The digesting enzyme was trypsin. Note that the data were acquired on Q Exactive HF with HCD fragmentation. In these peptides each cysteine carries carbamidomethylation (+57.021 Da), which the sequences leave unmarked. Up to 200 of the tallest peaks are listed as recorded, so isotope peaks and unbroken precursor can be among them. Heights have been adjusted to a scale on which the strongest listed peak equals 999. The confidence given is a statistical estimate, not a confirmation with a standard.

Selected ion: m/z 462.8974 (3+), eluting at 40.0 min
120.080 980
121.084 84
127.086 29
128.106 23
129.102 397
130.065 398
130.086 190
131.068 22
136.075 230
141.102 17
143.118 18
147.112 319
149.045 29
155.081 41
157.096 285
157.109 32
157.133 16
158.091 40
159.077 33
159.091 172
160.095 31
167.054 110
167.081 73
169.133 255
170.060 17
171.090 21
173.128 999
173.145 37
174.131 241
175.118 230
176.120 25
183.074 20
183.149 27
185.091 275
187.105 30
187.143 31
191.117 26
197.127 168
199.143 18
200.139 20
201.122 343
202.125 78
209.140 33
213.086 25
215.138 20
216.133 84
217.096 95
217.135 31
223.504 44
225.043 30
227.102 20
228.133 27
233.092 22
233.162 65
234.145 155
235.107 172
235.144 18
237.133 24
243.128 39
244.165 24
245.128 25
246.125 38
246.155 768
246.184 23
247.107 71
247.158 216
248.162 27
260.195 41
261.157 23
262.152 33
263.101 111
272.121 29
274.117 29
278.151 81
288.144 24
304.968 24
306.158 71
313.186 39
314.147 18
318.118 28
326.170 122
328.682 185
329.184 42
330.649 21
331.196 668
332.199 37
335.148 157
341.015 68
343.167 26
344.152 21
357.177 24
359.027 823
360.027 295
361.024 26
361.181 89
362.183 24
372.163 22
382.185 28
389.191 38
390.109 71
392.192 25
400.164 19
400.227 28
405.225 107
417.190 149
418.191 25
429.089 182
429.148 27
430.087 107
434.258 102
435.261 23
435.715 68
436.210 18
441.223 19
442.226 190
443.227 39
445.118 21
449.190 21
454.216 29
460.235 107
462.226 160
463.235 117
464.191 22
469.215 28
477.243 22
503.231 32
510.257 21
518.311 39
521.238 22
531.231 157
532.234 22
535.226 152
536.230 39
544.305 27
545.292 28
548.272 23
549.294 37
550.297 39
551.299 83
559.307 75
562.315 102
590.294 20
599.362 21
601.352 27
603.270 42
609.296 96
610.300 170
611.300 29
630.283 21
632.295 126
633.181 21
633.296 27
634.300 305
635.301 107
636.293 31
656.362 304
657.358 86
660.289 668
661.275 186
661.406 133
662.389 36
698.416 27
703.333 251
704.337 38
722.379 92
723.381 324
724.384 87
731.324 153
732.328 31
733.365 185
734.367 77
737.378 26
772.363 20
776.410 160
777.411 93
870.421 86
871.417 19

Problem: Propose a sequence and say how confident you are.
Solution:
#1 RMEWGAPVEPSK - 99%

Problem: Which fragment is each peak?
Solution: 331.20 y3+, 660.29 b5+, 129.10 y1-H2O+, 147.11 y1+, 656.36 y6+, 157.10 y3-H2O++, 703.33 a6+, 130.09 y1-NH3+, 442.23 y4-H2O+, 328.68 y6++, 159.09 immonium W, 234.15 y2+, 731.32 b6+, 417.19 b3+, 632.30 a5+, 326.17 internal PVE, 460.24 y4+, 216.13 y2-H2O+, 559.31 y5+, 603.27 b4+, 329.18 y6++ isotope, 443.23 y4-H2O+ isotope, 313.19 y3-H2O+, 704.34 a6+ isotope, 389.19 a3+, 332.20 y3+ isotope, 160.10 immonium W isotope, 217.14 y2-H2O+ isotope, 732.33 b6+ isotope, 633.30 a5+ isotope, 418.19 b3+ isotope, 288.14 b2+, 477.24 y9-NH3++, 330.65 b5++, 510.26 internal PVEPS, 400.16 b3-NH3+

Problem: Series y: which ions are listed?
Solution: y1, y2, y3, y4, y5 and y6.

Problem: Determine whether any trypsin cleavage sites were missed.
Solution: Uncut after R1; total 1.

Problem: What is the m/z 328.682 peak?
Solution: Peak m/z 328.682 -> y6++: the last 6 residues (PVEPSK), charge 2+.

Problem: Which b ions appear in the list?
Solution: b2, b3, b4, b5 and b6.